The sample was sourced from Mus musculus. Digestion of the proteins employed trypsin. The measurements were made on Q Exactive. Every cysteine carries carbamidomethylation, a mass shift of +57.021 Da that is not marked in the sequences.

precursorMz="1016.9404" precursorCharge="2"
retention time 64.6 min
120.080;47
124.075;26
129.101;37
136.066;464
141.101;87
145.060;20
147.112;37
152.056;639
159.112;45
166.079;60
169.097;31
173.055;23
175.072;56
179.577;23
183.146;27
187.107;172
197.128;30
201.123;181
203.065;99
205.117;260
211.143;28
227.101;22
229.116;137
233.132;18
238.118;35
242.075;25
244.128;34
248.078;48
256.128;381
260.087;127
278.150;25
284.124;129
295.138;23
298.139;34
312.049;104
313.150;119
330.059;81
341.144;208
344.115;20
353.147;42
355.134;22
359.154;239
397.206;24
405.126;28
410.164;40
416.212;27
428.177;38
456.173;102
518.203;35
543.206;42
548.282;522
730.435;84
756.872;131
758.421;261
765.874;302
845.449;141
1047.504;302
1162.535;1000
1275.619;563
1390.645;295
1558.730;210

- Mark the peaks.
  y2	205.117
b2	229.116
b4	548.282
b6	758.421
b7	845.449
b9	1047.504
b10	1162.535
b11	1275.619
b12	1390.645
y2-H2O	187.107
y4-H2O	359.154
b14-H3PO4	1558.730
a2	201.123
internal GD-CO	145.060
internal GD	173.055
internal SS	175.072
internal SD	203.065
internal PL	211.143
internal GDS-H2O	242.075
internal GDS	260.087
internal SSDD	405.126

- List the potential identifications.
  DLYRPLSSDDLDS(ph)VGDSV (95%)